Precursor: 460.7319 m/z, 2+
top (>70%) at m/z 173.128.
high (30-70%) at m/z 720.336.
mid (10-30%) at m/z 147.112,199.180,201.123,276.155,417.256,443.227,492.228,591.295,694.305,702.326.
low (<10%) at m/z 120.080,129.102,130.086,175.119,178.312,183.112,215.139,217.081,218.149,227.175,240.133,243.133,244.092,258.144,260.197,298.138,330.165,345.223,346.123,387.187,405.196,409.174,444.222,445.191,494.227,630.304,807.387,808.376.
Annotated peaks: none
Candidate sequences: unassigned

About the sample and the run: The sample was obtained from Homo sapiens. Enzyme: trypsin. Mass spectrometer: Orbitrap Fusion Lumos. Fragmentation method: HCD.